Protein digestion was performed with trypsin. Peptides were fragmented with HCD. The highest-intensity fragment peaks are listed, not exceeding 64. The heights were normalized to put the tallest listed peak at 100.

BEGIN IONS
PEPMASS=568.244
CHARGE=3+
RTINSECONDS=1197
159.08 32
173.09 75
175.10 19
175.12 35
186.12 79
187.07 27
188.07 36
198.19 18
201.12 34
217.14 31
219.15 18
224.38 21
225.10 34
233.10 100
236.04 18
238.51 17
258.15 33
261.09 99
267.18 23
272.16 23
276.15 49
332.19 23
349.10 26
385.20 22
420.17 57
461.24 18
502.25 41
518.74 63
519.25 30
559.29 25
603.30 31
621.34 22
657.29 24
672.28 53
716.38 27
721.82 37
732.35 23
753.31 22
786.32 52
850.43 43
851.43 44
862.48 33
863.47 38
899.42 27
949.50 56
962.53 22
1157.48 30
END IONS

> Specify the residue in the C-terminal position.
K, that is, lysine.

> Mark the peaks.
y2 +EK 276.15; y5 +HDE 657.29; y6 +E 786.32; y7 +I 899.42; y9 +EE 1157.48; y11^2 +GE 672.28; y12^2 +V 721.82; b2 +ME 261.09; y2-H2O 258.15; a2 233.10

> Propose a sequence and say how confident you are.
  MEVGEEEIEHDEEK	99%

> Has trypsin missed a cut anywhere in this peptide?
None.

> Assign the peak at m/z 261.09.
The ion b2 gives the peak at m/z 261.09; it corresponds to the first 2 residues (ME), charge 1+.